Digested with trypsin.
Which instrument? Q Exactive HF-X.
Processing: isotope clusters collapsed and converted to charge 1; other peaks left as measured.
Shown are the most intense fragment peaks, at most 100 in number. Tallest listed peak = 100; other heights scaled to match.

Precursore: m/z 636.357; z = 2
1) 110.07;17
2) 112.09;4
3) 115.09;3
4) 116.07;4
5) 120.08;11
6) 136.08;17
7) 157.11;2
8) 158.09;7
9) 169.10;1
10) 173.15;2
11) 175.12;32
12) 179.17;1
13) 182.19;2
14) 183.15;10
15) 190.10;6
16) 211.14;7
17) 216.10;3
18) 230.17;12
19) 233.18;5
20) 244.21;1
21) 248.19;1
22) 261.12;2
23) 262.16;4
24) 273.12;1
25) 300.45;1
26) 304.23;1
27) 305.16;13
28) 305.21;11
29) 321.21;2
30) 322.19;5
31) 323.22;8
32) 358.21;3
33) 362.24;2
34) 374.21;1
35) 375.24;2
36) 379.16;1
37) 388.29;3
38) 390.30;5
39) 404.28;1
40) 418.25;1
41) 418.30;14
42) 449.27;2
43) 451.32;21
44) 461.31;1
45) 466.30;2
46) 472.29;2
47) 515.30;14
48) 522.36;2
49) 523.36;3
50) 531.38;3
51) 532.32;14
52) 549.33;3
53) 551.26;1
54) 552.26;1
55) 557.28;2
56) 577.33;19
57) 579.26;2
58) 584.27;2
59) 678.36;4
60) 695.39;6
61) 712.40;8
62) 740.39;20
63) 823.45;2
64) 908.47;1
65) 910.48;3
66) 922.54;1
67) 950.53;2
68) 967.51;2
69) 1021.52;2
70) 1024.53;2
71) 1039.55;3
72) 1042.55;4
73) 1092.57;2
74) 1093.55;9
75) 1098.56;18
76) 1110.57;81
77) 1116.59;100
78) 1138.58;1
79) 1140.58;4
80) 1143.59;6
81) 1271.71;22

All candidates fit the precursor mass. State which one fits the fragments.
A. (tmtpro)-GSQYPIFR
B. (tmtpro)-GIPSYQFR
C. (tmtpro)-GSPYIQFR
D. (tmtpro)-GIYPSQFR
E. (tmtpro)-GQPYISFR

(tmtpro)-GSQYPIFR, labeled A. Count the b and y ions that match: 11 for A, 5 for B, 7 for C, 5 for D and 5 for E.

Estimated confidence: 99%
Annotated peaks: {"R-NH3 immonium": 112.09, "F immonium": 120.08, "Y immonium": 136.08, "y1-H2O": 157.11, "y1-NH3": 158.09, "y1": 175.12, "y2-NH3": 305.16, "whole tag": 305.21, "y2": 322.19, "internal-PIF": 358.21, "b1": 362.24, "internal-YPI": 374.21, "internal-SQY": 379.16, "b2": 449.27, "y4-NH3": 515.30, "y4": 532.32, "a3": 549.33, "b3": 577.33, "y5-NH3": 678.36, "y5": 695.39, "a4": 712.40, "b4": 740.39, "y6": 823.45, "y7": 910.48, "b6": 950.53, "precursor": 1271.71}